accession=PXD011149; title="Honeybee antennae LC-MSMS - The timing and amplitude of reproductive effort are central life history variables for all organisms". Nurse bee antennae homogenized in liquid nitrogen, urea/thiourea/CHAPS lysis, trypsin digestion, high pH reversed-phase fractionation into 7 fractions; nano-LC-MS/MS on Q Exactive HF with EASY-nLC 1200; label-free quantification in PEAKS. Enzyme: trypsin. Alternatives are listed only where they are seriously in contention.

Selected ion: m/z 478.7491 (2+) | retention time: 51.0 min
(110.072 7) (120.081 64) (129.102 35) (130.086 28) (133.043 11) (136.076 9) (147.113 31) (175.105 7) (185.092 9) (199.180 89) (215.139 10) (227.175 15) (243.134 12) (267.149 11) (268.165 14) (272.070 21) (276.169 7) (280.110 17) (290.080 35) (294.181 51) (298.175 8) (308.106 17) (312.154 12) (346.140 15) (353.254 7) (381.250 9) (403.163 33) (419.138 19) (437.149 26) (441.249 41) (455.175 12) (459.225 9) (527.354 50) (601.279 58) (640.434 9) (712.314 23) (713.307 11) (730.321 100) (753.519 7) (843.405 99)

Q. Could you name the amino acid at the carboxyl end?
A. Lysine [K].

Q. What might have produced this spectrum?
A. ILEC[+57.0215]FFK (confidence 99%)

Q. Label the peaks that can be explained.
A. 120.081 = imm F | 129.102 = y1-H2O | 130.086 = y1-NH3 | 133.043 = imm C(cam) | 147.113 = y1 | 199.180 = a2 | 215.139 = LE-CO internal | 227.175 = b2 | 243.134 = LE internal | 272.070 = EC[+57.0215]-H2O internal | 276.169 = y2-H2O | 280.110 = C[+57.0215]F-CO internal | 290.080 = EC[+57.0215] internal | 294.181 = y2 | 308.106 = C[+57.0215]F internal | 403.163 = LEC[+57.0215] internal | 419.138 = EC[+57.0215]F-H2O internal | 437.149 = EC[+57.0215]F internal | 441.249 = y3 | 455.175 = C[+57.0215]FF internal | 601.279 = y4 | 712.314 = y5-H2O | 730.321 = y5 | 843.405 = y6

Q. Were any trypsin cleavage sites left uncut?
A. None were missed.

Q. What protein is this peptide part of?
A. OBP17 (Obp17, A0A7M6UUL3), residues 119 to 125.

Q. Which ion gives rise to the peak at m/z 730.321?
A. For m/z 730.321, the assignment is y5: the last 5 residues (ECFFK), charge 1+.

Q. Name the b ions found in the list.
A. b2.